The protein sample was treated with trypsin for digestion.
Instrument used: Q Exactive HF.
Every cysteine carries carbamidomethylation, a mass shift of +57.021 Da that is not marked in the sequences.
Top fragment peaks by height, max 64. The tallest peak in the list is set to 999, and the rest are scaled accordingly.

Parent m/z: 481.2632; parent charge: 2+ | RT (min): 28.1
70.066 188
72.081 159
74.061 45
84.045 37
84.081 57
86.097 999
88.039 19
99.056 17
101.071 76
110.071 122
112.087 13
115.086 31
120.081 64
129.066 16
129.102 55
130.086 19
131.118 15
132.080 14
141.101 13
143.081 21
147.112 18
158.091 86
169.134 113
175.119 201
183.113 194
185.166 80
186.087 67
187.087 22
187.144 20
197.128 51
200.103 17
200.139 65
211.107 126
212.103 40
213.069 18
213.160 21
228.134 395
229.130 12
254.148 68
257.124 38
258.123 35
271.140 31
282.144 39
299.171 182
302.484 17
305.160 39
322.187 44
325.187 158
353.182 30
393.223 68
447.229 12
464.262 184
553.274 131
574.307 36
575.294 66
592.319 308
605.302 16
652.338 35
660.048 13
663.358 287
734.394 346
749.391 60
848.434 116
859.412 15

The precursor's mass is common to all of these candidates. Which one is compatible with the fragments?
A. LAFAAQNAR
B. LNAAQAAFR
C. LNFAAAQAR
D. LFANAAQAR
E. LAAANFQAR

Result: B, LNAAQAAFR. Matched b and y ions per candidate: 2 for A, 10 for B, 4 for C, 2 for D and 2 for E.

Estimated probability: 99%
Ion assignments:
m/z 86.10: L/I immonium
m/z 228.13: b2
m/z 734.39: y7
m/z 592.32: y5
m/z 663.36: y6
m/z 175.12: y1
m/z 464.26: y4
m/z 299.17: b3
m/z 211.11: b2-NH3
m/z 848.43: y8
m/z 158.09: y1-NH3
m/z 101.07: Q immonium
m/z 393.22: y3
m/z 186.09: NA internal
m/z 575.29: y5-NH3
m/z 200.14: a2
m/z 120.08: F immonium
m/z 322.19: y2
m/z 282.14: b3-NH3
m/z 305.16: y2-NH3
m/z 257.12: NAA internal
m/z 84.05: Q-NH3 immonium
m/z 115.09: AA-CO internal
m/z 271.14: AAQ internal
m/z 353.18: b4-NH3
m/z 143.08: AA internal
m/z 200.10: AQ internal
m/z 112.09: R-NH3 immonium